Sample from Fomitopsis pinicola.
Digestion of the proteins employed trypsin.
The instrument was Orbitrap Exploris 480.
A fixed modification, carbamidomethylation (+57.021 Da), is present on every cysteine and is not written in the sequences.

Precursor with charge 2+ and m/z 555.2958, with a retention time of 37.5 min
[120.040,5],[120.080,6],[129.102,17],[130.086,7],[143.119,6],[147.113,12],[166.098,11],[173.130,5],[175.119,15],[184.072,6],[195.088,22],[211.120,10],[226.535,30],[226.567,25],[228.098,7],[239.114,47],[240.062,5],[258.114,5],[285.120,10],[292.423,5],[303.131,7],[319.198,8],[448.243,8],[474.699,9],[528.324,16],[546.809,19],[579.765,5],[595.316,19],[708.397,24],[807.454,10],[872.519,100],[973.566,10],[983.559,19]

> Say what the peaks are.
120.080	imm F
129.102	y1-H2O
130.086	y1-NH3
147.113	y1
184.072	b3-H2O
285.120	b4-H2O
303.131	b4
319.198	y3
448.243	y4
595.316	y5
708.397	y6
807.454	y7

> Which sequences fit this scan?
GSGTVIFETAK
Reliability: near certain

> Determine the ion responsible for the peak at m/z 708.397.
m/z 708.397 is assigned as y6, that is, the last 6 residues (IFETAK), charge 1+.

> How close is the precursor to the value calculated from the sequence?
The deviation from the calculated m/z of 555.2955 is +0.5 ppm.

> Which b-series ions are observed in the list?
b4.